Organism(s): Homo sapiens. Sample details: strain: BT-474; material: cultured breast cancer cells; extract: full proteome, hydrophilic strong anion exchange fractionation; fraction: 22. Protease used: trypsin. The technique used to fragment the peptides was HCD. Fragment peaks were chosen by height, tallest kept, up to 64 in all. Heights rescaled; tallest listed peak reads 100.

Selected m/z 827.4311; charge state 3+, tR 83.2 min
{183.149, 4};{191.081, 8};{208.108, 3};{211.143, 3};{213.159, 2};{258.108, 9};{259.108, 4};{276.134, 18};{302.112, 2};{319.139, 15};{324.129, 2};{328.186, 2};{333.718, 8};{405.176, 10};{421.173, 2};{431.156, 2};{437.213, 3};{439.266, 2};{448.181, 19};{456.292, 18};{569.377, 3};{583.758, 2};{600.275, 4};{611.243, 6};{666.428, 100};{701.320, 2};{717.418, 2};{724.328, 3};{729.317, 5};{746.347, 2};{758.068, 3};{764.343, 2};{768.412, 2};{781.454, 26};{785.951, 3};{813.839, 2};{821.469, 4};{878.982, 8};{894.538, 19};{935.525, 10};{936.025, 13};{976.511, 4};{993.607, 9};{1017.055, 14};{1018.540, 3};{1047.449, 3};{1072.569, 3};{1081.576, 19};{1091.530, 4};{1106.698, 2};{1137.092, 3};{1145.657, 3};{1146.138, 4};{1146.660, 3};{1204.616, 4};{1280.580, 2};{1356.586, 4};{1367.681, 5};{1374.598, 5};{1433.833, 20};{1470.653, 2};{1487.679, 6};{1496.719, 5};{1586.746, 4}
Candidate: [Carbamyl]-FQEYIDAHPETIVLDPLPAIR (confidence 99%)
PTMs: carbamylation on the N-terminus
Molecular formula: C114H174N28O34
Mass error: -1.3 ppm
Bond coverage: 15 of 20
Measured neutral mass: 2479.271 Da
Stretches of unproven order: P9-T11, P18-R21
Peak labels:
- int(PL-CO), 183.15
- b1, 191.08
- int(PL), 211.14
- int(IV), 213.16
- int(QE), 258.11
- b2-NH3, 302.11
- b2, 319.14
- int(DAH), 324.13
- int(VLD), 328.19
- y6(2+), 333.72
- int(QEY), 421.17
- b3-NH3, 431.16
- int(IDAH), 437.21
- y4-NH3, 439.27
- b3, 448.18
- y4, 456.29
- y5, 569.38
- b4, 611.24
- y6, 666.43
- y13(2+), 717.42
- b5, 724.33
- y7, 781.45
- y14(2+), 785.95
- y15(2+), 821.47
- y16(2+), 878.98
- y8, 894.54
- y17(2+), 935.53
- y17(2+) iso1, 936.03
- y9, 993.61
- y18(2+), 1017.06
- b8, 1047.45
- y19-H2O(2+), 1072.57
- y19(2+), 1081.58
- y10, 1106.70
- y20-NH3(2+), 1137.09
- b11-H2O, 1356.59
- b11, 1374.60
- y13, 1433.83
- b12-NH3, 1470.65
- b12, 1487.68
- b13, 1586.75